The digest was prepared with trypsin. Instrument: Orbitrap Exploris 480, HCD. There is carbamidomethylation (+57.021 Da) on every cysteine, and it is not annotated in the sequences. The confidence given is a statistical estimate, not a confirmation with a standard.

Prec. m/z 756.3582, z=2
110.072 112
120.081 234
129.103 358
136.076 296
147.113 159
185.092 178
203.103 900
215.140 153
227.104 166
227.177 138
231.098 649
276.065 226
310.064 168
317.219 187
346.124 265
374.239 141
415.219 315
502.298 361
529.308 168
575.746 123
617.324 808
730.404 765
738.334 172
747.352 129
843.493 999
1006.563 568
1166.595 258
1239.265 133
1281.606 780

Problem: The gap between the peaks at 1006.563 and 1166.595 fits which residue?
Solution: That is a gap of 160.032, so it matches cysteine (C) with carbamidomethylation (residue mass 160.031).

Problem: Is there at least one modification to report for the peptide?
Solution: No, nothing to report.

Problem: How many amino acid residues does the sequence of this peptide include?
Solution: The peptide is 13 residues long.

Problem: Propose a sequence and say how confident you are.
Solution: TEDCYLLDQGGIK (99%)

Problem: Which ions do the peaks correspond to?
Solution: {"129.103": "y1-18", "136.076": "imm(Y)", "147.113": "y1", "203.103": "a2", "227.177": "int. LL", "231.098": "b2", "276.065": "int. DC", "317.219": "y3", "346.124": "b3", "374.239": "y4", "502.298": "y5", "617.324": "y6", "730.404": "y7", "747.352": "prec-18(2+)", "843.493": "y8", "1006.563": "y9", "1166.595": "y10", "1281.606": "y11"}

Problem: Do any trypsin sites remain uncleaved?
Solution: Zero missed sites.

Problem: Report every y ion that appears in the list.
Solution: y1, y3, y4, y5, y6, y7, y8, y9, y10 and y11.

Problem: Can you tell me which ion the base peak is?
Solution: m/z 843.493 corresponds to y8, i.e. the last 8 residues (LLDQGGIK), charge 1+.

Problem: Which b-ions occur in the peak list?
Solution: b2 and b3.